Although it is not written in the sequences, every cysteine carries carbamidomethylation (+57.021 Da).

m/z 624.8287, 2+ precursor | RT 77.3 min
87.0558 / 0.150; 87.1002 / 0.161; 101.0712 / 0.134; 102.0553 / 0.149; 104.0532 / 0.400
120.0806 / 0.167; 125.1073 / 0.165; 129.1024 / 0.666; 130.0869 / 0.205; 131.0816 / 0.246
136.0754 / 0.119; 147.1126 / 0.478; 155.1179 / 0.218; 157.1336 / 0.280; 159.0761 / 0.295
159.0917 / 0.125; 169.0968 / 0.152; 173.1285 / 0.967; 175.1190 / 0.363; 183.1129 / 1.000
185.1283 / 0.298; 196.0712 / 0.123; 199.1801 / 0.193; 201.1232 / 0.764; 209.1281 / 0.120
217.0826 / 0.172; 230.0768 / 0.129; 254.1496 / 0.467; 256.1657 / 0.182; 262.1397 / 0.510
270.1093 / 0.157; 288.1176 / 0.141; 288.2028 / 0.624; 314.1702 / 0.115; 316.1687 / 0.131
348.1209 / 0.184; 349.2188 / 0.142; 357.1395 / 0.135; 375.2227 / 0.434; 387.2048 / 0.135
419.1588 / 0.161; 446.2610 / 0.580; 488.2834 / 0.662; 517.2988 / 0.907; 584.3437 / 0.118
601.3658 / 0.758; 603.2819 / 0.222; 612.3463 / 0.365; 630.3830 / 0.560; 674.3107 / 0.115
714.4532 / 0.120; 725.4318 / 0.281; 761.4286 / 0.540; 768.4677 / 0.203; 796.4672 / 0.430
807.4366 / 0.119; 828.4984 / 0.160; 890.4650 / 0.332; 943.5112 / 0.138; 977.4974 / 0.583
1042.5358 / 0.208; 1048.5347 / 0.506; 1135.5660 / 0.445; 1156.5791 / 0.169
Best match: LSASEMIAALN[+0.9840]K
Match confidence: 99%
Modified residues: deamidation on N11
Molecular formula: C53H93N13O19S
Theoretical neutral mass: 1247.6431 Da
Precursor error: -0.2 ppm
Bonds covered: 11 of 11
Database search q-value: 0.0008
Residues the ladder does not order: none
Peak labels:
147.1126,y1+
262.1397,y2+
375.2227,y3+
446.2610,y4+
517.2988,y5+
630.3830,y6+
761.4286,y7+
890.4650,y8+
977.4974,y9+
1048.5347,y10+
1135.5660,y11+
201.1232,b2+
129.1024,y1-H2O+
130.0869,y1-NH3+
183.1129,b2-H2O+
254.1496,b3-H2O+
173.1285,a2+
131.0816,internal-SA-CO
157.1336,internal-IA-CO
159.0761,internal-SA
185.1283,internal-IA
217.0826,internal-SE
256.1657,internal-IAA
270.1093,internal-ASE-H2O
288.1176,internal-ASE
316.1687,internal-MIA
348.1209,internal-SEM
387.2048,internal-MIAA
419.1588,internal-ASEM
102.0553,imm. E
104.0532,imm. M

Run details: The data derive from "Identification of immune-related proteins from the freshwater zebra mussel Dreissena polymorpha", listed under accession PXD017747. The biological material was derived from Dreissena polymorpha. Cleavage enzyme: trypsin. Source instrument: Q Exactive HF.